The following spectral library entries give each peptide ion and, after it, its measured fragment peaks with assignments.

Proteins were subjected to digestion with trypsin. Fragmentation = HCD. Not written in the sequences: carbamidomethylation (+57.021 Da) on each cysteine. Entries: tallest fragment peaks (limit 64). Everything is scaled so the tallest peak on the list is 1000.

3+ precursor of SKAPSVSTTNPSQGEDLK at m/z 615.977
157.097 / 37 <internal PS-CO>
167.082 / 43 <internal PS-H2O>
175.118 / 23
185.092 / 70 <internal PS>
216.098 / 45 <internal TN>
216.134 / 93 <b2>
227.729 / 68
227.742 / 1000
228.134 / 23
252.133 / 24
260.196 / 177 <y2>
265.082 / 36
266.149 / 37 <internal PSV-H2O>
269.160 / 34 <b3-H2O>
271.668 / 23
284.161 / 35 <internal PSV>
287.171 / 65 <b3>
302.098 / 36 <internal GED>
327.203 / 22
355.197 / 22 <internal APSV>
356.071 / 27
357.067 / 48
358.068 / 49
359.065 / 49
370.701 / 31 <b8-H2O^2>
375.224 / 34 <y3>
412.147 / 30
412.218 / 42
421.224 / 66 <b9-H2O^2>
437.219 / 329 <y8^2>
469.239 / 40
471.256 / 26 <b5>
477.213 / 41
478.245 / 80 <b10-H2O^2>
487.250 / 33 <b10^2>
487.752 / 53
494.241 / 50 <y9^2>
545.264 / 23
561.287 / 142 <y5>
570.325 / 95 <b6>
596.231 / 23
603.970 / 60
604.303 / 131
609.974 / 82 <p-H2O^3>
610.304 / 332 <p-NH3^3>
614.241 / 68 <internal PSQGED>
634.310 / 27 <b13-H2O^2>
638.805 / 23 <y12^2>
657.356 / 29 <b7>
671.332 / 30 <y6-H2O>
672.321 / 58 <y6-NH3>
689.345 / 78 <y6>
740.387 / 25 <b8-H2O>
758.403 / 42 <b8>
776.377 / 100 <y7>
780.382 / 37 <y15^2>
794.368 / 31
816.402 / 28
841.438 / 36 <b9-H2O>
855.420 / 25 <y8-H2O>
859.451 / 52 <b9>
873.430 / 508 <y8>
973.492 / 151 <b10>
987.471 / 85 <y9>
Estimated confidence: confident

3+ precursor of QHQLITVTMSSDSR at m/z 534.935
157.097 / 76
158.092 / 50 <y1-NH3>
167.055 / 82
173.128 / 83 <internal TV-CO>
175.119 / 64 <y1>
201.123 / 41 <internal TV>
205.100 / 93 <internal TM-CO>
221.084 / 79
223.064 / 65
225.042 / 31
227.742 / 397
233.095 / 53 <internal TM>
239.095 / 79
248.114 / 56 <b2-H2O>
249.097 / 91 <b2-NH3>
262.151 / 380 <y2>
266.125 / 85 <b2>
281.051 / 374
284.160 / 33
299.061 / 1000
341.018 / 37
341.643 / 40 <y6^2>
344.976 / 111
352.197 / 56 <b6-H2O^2>
352.690 / 39 <b6-NH3^2>
359.028 / 111
361.203 / 36 <b6^2>
376.172 / 40 <b3-H2O>
377.154 / 102 <b3-NH3>
392.168 / 83 <y7^2>
394.182 / 81 <b3>
401.732 / 55 <b7-H2O^2>
410.737 / 38 <b7^2>
415.036 / 299
452.256 / 99 <b8-H2O^2>
461.262 / 118 <b8^2>
462.244 / 31
464.209 / 148 <y4>
489.256 / 51 <b4-H2O>
490.239 / 76 <b4-NH3>
503.107 / 369
507.266 / 76 <b4>
517.776 / 33 <b9-H2O^2>
519.138 / 241
523.260 / 89
528.931 / 39 <p-H2O^3>
551.241 / 565 <y5>
603.326 / 38 <b5-NH3>
620.351 / 82 <b5>
669.377 / 31
682.281 / 343 <y6>
685.376 / 56
686.363 / 43
689.373 / 31
703.386 / 102 <b6-H2O>
721.399 / 107 <b6>
765.318 / 30 <y7-H2O>
783.329 / 372 <y7>
802.455 / 47 <b7-H2O>
820.463 / 66 <b7>
882.399 / 53 <y8>
903.504 / 53 <b8-H2O>
921.514 / 32 <b8>
983.445 / 35 <y9>
Estimated confidence: confident